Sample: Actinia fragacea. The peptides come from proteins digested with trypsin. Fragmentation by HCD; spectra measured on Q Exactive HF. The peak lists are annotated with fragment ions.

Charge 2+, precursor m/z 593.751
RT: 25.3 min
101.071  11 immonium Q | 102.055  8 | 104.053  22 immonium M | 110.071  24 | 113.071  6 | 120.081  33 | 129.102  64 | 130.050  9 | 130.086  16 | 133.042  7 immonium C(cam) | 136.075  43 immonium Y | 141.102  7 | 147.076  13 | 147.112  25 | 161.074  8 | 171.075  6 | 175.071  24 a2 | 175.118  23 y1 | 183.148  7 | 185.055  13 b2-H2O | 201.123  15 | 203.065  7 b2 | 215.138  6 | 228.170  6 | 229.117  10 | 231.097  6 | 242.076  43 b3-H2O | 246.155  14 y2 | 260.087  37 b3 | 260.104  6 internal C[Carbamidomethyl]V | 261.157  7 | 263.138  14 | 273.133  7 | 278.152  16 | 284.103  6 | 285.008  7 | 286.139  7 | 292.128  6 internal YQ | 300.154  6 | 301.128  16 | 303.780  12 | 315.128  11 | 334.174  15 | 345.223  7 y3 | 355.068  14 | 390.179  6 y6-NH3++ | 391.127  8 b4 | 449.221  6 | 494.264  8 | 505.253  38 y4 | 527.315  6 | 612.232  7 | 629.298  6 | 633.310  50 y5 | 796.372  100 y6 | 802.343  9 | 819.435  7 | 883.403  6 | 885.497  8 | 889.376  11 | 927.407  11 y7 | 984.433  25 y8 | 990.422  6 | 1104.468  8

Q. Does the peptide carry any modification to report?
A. Yes, the peptide is modified: carbamidomethylation on C7.

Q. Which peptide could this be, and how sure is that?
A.
#1 DSGMYQC[Carbamidomethyl]VAR (0.99)

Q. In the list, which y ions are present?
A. y1, y2, y3, y4, y5, y6, y7 and y8.

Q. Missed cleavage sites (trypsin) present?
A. No site was missed.

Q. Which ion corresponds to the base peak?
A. The peak at m/z 796.372 is y6: the last 6 residues (YQCVAR), charge 1+.

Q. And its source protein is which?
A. Tyrosine-protein kinase receptor (LOC116295015, A0A6P8HTK6, Actinia tenebrosa), residues 473 to 482.